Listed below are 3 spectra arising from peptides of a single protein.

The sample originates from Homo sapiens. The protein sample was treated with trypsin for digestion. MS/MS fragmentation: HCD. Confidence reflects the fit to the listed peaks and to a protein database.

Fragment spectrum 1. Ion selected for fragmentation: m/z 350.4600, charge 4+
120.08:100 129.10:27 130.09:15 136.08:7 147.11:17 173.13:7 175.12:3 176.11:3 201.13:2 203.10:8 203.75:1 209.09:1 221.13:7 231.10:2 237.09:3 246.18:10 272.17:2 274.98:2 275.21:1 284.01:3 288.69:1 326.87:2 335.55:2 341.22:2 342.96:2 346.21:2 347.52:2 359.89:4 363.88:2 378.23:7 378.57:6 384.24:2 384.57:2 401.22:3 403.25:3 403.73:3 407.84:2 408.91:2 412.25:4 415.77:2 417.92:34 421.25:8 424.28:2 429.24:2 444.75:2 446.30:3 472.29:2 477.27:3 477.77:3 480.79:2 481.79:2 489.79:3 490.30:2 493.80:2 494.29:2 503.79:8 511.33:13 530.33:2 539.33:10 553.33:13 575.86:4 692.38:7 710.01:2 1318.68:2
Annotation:
147.11  y1 +K
246.18  y2 +V
446.30  y4 +SI
511.33  y8^2
341.22  y8^3
575.86  y9^2 +E
384.24  y9^3
417.92  y10^3 +T
477.27  b7^2
347.52  b8^3 +S
129.10  y1-18
130.09  y1-17
221.13  a2
346.21  parent-17^4
173.13  int(SI-28)
201.13  int(SI)
203.10  int(TE-28)
231.10  int(TE)
120.08  imm(F)
136.08  imm(Y)
477.77  b7^2 M+1
Call: FTEKRYKSIVK (very strong)

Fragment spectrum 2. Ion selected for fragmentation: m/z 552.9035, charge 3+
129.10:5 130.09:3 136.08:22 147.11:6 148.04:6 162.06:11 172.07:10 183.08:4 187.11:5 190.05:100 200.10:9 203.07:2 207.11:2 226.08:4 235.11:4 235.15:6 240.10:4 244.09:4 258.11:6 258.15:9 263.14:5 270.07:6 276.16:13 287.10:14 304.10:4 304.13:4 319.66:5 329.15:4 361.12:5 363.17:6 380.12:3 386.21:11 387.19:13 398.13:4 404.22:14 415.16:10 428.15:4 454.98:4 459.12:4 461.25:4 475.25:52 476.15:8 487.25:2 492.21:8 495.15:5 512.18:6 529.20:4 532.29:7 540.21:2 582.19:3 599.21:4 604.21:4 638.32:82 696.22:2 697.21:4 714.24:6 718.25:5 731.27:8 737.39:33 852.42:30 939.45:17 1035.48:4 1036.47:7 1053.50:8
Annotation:
147.11  y1 +K
276.16  y2 +E
404.22  y3 +Q
475.25  y4 +A
638.32  y5 +Y
319.66  y5^2
737.39  y6 +V
852.42  y7 +D
939.45  y8 +S
1053.50  y9 +N
190.05  b1 +(ac)-M(ox)
304.10  b2 +N
361.12  b3 +G
476.15  b4 +D
604.21  b5 +Q
718.25  b6 +N
129.10  y1-18
130.09  y1-17
258.15  y2-18
386.21  y3-18
387.19  y3-17
1035.48  y9-18
1036.47  y9-17
240.10  b2-64
459.12  b4-17
540.21  b5-64
162.06  a1
172.07  int(NG)
200.10  int(AQ)
203.07  int(SD)
207.11  int(YA-28)
235.11  int(YA)
235.15  int(VY-28)
244.09  int(DQ)
258.11  int(QE)
263.14  int(VY)
287.10  int(NGD)
329.15  int(AQE)
363.17  int(YAQ)
415.16  int(NGDQ)
492.21  int(YAQE)
136.08  imm(Y)
Call: (ac)-M(ox)NGDQNSDVYAQEK (very strong)

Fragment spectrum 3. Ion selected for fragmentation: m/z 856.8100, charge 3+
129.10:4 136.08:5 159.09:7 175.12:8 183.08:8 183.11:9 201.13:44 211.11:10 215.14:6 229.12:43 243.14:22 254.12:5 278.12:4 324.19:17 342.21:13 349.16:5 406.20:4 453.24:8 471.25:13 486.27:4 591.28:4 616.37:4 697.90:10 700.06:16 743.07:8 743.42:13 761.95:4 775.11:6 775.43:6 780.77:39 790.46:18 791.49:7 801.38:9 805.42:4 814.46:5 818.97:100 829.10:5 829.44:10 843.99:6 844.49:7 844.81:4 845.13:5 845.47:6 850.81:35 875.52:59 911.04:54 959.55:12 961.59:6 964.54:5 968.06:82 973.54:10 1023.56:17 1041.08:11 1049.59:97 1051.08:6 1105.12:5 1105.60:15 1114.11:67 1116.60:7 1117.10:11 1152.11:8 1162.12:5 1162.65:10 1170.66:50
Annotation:
175.12  y1 +R
791.49  y7
961.59  y9 +GL
616.37  y11^2 +NR
697.90  y12^2 +Y
761.95  y13^2 +K
790.46  y14^2 +G
818.97  y15^2 +G
875.52  y16^2 +I
911.04  y17^2 +A
968.06  y18^2 +N
1049.59  y19^2 +Y
1114.11  y20^2 +E
743.07  y20^3
1170.66  y21^2 +L
780.77  y21^3
229.12  b2 +EV
342.21  b3 +L
471.25  b4 +E
959.55  y18-17^2
1041.08  y19-17^2
1105.12  y20-18^2
1105.60  y20-17^2
211.11  b2-18
324.19  b3-18
453.24  b4-18
801.38  b7-18
201.13  a2
850.81  parent-18^3
215.14  int(LT)
243.14  int(LE)
278.12  int(YN)
349.16  int(YNA)
406.20  int(LEY)
136.08  imm(Y)
Call: EVLEYNAIGGKYNRGLTVVVAFR (very strong)

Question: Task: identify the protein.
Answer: Farnesyl pyrophosphate synthase (FDPS, P14324).

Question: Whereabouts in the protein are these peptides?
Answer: MNGDQNSDVYAQEK (67-80), EVLEYNAIGGKYNRGLTVVVAFR (113-135), FTEKRYKSIVK (254-264).

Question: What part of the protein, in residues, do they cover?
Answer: The protein has 419 residues and they cover 48 of them (11%).